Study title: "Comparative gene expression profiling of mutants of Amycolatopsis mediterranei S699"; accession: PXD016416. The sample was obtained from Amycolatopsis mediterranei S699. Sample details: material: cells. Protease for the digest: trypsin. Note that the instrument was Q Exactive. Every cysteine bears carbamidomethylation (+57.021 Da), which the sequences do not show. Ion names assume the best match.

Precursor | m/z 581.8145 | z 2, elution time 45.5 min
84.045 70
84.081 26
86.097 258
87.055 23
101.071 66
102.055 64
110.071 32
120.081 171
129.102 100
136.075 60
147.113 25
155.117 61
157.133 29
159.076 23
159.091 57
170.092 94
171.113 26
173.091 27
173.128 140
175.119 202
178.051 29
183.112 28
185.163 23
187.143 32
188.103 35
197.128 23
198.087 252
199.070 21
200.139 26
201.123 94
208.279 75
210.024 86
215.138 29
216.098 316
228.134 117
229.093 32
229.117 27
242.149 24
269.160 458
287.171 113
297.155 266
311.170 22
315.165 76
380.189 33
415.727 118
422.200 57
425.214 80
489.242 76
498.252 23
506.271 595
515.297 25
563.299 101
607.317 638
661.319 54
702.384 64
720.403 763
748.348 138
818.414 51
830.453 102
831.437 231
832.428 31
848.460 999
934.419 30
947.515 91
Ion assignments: 848.46 [y7] | 720.40 [y6] | 607.32 [y5] | 506.27 [y4] | 216.10 [b3] | 297.16 [b4-H2O] | 86.10 [Imm-L/I] | 198.09 [b3-H2O] | 831.44 [y7-NH3] | 175.12 [y1] | 120.08 [Imm-F] | 173.13 [TV-CO internal] | 415.73 [y7-H2O(2+)] | 228.13 [VQ internal] | 287.17 [a4] | 830.45 [y7-H2O] | 201.12 [TV internal] | 425.21 [b5-H2O] | 489.24 [y4-NH3] | 315.17 [b4] | 84.05 [Imm-Q-NH3] | 101.07 [Imm-Q] | 702.38 [y6-H2O] | 188.10 [a3] | 187.14 [LT-CO internal] | 215.14 [LT internal] | 183.11 [TV-H2O internal] | 200.14 [VQ-CO internal] | 242.15 [QL internal] | 197.13 [LT-H2O internal] | 159.08 [GT internal] | 87.06 [a2]
Top candidate: GGTVQLTPSFR
Assignment confidence: high
Modified residues: none
Explained intensity: 75%
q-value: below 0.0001
Source protein: Uncharacterized protein (RAM_40845, A0A9R0P5E4)
Position in protein: 44-54
Precursor neutral mass: 1161.614 Da